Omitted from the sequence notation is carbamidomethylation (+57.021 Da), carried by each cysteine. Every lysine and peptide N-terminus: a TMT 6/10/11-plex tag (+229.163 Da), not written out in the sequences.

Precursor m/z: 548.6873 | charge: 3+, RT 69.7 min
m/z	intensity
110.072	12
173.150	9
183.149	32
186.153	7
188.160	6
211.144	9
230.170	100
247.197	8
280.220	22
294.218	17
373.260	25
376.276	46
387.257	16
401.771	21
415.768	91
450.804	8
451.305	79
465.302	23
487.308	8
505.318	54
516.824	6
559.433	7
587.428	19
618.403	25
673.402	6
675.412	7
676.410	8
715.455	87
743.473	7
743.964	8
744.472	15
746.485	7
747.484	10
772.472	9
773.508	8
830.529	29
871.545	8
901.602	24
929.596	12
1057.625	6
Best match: KWGVPIEK - 99%
Modifications: only the fixed ones
Molecular formula: C70[13C]12H133N14[15N]3O17
Matched intensity: 69%
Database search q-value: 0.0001
Organism: Homo sapiens
Precursor neutral mass: 1643.040 Da
Fragment matches: y1 (376.276) | y2 (505.318) | y3 (618.403) | y4 (715.455) | y6 (871.545) | y7 (1057.625) | b1 (587.428) | b1^2+ (294.218) | b2 (773.508) | b2^2+ (387.257) | b3 (830.529) | b3^2+ (415.768) | b4 (929.596) | b4^2+ (465.302) | y2-H2O (487.308) | a1 (559.433) | a4 (901.602) | int PI-CO (183.149) | int PI (211.144) | tag ion (230.170)

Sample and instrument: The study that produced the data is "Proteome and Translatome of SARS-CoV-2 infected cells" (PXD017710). The material is from Homo sapiens. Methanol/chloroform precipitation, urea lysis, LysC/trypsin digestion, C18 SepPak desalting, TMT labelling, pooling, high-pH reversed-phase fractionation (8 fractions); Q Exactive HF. Experimental condition: run type: fraction series; material: cells; fraction: 8. The digestion used trypsin. The fragmentation method was HCD, and the measurements were made on Q Exactive HF.